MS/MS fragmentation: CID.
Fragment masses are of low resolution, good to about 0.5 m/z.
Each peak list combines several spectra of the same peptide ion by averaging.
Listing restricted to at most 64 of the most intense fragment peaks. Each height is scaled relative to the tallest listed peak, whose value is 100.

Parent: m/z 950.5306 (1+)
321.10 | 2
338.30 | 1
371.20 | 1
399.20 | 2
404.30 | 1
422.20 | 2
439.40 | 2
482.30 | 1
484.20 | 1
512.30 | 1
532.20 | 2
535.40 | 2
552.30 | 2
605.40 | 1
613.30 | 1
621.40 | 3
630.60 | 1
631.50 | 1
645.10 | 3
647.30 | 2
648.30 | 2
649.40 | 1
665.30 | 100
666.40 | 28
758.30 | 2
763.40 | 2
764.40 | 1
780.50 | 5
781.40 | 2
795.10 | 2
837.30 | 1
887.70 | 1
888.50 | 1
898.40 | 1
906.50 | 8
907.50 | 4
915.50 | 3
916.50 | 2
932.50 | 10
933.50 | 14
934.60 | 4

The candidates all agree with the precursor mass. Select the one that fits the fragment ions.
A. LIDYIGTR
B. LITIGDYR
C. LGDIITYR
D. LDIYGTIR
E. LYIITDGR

Candidate C. Matching b and y ions: 1 for A, 3 for B, 9 for C, 1 for D and 1 for E.

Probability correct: 99%
Fragment ions: 552.30 is y4, 665.30 is y5, 666.40 is y5 13C, 780.50 is y6, 781.40 is y6 13C, 932.50 is precursor-H2O, 933.50 is precursor-NH3